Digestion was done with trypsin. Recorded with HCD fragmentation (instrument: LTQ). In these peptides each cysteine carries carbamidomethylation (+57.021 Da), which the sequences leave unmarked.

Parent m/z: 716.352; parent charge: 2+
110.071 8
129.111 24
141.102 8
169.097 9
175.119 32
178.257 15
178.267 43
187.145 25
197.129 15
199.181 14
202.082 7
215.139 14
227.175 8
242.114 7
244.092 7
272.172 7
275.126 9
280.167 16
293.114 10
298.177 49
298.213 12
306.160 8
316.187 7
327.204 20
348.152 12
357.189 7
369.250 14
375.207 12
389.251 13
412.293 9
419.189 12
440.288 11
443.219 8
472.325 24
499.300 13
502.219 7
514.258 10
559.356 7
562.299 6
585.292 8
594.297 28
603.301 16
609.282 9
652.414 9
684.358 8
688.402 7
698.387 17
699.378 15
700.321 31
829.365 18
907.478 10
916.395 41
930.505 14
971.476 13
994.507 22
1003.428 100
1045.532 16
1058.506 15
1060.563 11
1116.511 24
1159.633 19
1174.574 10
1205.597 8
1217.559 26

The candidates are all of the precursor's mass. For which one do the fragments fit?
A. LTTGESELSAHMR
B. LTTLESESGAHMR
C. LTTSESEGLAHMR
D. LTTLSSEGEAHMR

It is D, LTTLSSEGEAHMR. Count the b and y ions that match: 9 for A, 11 for B, 10 for C and 14 for D.

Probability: 99%
Marked peaks: 110.071 Imm-H, 175.119 y1, 187.145 a2, 197.129 b2-H2O, 215.139 b2, 298.177 b3-H2O, 306.160 y2, 316.187 b3, 443.219 y3, 502.219 y9++, 514.258 y4, 609.282 y11++, 700.321 y6, 829.365 y7, 916.395 y8, 971.476 b10-H2O, 1003.428 y9, 1116.511 y10, 1217.559 y11